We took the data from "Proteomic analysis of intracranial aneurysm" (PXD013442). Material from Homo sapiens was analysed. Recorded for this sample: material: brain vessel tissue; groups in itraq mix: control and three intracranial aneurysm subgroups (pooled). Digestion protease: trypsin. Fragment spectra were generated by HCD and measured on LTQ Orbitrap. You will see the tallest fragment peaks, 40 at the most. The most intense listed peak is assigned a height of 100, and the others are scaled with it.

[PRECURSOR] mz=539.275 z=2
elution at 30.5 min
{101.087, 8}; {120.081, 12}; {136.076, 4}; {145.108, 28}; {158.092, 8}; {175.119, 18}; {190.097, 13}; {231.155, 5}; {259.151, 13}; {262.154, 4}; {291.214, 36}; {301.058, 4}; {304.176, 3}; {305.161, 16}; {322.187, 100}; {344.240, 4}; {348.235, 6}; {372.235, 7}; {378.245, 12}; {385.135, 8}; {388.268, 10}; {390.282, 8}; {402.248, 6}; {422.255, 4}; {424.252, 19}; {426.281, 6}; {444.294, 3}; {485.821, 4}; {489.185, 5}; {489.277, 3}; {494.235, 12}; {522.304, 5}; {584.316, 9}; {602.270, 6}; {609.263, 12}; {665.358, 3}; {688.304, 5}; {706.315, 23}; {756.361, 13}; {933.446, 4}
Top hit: (itraq4)-NLPN(deam)GDFR - 99%
Mods: an iTRAQ 4-plex tag on the N-terminus and deamidation on N4
Elemental formula: C44[13C]3H72N13[15N]O15
Matched intensity: 63%
Bonds covered: 6 of 7
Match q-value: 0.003
From protein: Complement C1r subcomponent (C1R, P00736)
Position in protein: 381-388
Species: Homo sapiens
Residues the ladder does not order: G5-D6
Ions assigned: 175.119 = y1+ +R, 322.187 = y2+ +F, 494.235 = y4+ +GD, 609.263 = y5+ +N(deam), 706.315 = y6+ +P, 259.151 = b1+ +(itraq4)-N, 372.235 = b2+ +L, 584.316 = b4+ +PN(deam), 756.361 = b6+ +GD, 158.092 = y1-NH3+, 304.176 = y2-H2O+, 305.161 = y2-NH3+, 688.304 = y6-H2O+, 231.155 = a1+, 344.240 = a2+, 385.135 = internal PN(deam)GD, 120.081 = immonium F, 145.108 = whole tag